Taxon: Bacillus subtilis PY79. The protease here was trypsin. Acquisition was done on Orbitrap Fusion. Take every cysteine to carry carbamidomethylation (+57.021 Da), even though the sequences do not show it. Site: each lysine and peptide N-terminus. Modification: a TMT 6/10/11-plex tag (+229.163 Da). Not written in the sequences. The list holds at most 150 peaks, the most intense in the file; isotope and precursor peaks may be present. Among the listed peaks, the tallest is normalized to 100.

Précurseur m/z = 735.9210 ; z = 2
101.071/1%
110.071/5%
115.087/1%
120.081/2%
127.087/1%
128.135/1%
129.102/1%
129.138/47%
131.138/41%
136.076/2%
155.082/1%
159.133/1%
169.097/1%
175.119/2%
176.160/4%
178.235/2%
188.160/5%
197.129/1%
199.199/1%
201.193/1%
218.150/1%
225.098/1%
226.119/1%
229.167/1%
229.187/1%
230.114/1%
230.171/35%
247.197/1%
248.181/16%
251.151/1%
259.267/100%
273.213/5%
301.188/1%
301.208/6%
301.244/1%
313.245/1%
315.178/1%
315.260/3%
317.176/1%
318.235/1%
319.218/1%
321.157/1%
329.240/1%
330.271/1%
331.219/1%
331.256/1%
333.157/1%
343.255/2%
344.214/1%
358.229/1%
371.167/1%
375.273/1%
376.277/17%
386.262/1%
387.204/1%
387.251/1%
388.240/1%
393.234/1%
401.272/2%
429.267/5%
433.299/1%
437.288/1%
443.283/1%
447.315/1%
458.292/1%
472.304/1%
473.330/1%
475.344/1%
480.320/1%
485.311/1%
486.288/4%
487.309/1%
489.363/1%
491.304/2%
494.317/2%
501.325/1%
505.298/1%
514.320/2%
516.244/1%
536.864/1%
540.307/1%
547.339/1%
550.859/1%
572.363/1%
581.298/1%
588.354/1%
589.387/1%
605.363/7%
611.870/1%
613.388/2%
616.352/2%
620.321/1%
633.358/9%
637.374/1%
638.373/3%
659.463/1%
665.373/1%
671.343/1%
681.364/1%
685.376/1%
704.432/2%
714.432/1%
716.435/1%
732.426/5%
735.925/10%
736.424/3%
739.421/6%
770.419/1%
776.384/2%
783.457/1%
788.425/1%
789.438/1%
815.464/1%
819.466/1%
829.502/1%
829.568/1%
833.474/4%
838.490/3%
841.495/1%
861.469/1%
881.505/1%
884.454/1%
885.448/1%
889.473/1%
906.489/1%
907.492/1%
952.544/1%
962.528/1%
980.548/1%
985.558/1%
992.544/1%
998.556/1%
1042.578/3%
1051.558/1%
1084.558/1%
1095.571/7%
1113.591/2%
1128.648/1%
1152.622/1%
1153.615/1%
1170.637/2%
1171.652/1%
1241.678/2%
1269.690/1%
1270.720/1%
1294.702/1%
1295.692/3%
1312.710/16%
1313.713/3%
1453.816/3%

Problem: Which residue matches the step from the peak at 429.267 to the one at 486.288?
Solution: The peaks are 57.021 apart, matching glycine (G) with residue mass 57.021.

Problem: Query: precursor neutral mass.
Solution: 1469.827 Da, found by subtracting 1.00728 from the m/z and multiplying the difference by 2.

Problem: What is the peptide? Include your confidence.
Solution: AQGFVTFDK (confidence 99%)

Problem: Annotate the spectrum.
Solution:
101.071 imm. Q
120.081 imm. F
128.135 reporter
129.138 reporter
131.138 reporter
230.171 tag ion
273.213 a1+
301.208 b1+
333.157 internal-QGF
376.277 y1+
401.272 a2+
429.267 b2+
458.292 a3+
486.288 b3+
491.304 y2+
605.363 a4+
633.358 b4+
638.373 y3+
704.432 a5+
732.426 b5+
735.925 precursor++
736.424 precursor++ M+1
739.421 y4+
815.464 b6-H2O+
833.474 b6+
838.490 y5+
952.544 a7+
962.528 b7-H2O+
980.548 b7+
985.558 y6+
1042.578 y7+
1095.571 b8+
1152.622 y8-H2O+
1153.615 y8-NH3+
1170.637 y8+